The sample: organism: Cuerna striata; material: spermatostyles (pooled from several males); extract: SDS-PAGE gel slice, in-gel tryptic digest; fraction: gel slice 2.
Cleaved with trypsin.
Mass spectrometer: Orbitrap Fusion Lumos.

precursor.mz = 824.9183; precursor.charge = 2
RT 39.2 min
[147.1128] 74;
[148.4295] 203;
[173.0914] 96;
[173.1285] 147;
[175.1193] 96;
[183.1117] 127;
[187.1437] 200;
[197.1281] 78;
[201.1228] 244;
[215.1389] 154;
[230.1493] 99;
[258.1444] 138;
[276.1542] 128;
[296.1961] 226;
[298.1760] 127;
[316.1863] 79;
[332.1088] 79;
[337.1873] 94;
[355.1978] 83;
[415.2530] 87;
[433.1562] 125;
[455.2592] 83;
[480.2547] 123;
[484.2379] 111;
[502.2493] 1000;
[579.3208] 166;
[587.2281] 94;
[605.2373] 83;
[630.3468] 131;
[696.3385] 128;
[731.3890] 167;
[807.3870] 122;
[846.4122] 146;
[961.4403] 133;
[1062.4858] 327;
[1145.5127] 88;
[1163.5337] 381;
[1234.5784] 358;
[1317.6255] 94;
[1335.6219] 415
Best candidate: VTITATTDDTKPEEK
Estimated confidence: 0.99
Elemental formula: C69H117N17O29
Monoisotopic mass: 1647.8203 Da
Error: +1.1 ppm
Matched intensity: 84%
Backbone bonds with an ion: 12 of 14
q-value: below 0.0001
Protein match: Uncharacterized protein (g.22145, A0A1B6GCI3)
Position in protein: 947-961
Measured neutral mass: 1647.822 Da
Explained peaks: 147.1128 [y_1+]; 173.0914 [int TA]; 173.1285 [a_2+]; 183.1117 [b_2-H2O+]; 187.1437 [int TI-CO]; 197.1281 [int TI-H2O]; 201.1228 [b_2+]; 215.1389 [int TI]; 230.1493 [int TK]; 258.1444 [y_2-H2O+]; 276.1542 [y_2+]; 296.1961 [b_3-H2O+]; 298.1760 [int TIT-H2O]; 316.1863 [int TIT]; 332.1088 [int TDD]; 337.1873 [int KPE-H2O]; 355.1978 [int KPE]; 415.2530 [b_4+]; 433.1562 [int TTDD]; 484.2379 [y_4-H2O+]; 502.2493 [y_4+]; 630.3468 [y_5+]; 731.3890 [y_6+]; 846.4122 [y_7+]; 961.4403 [y_8+]; 1062.4858 [y_9+]; 1145.5127 [y_10-H2O+]; 1163.5337 [y_10+]; 1234.5784 [y_11+]; 1317.6255 [y_12-H2O+]; 1335.6219 [y_12+]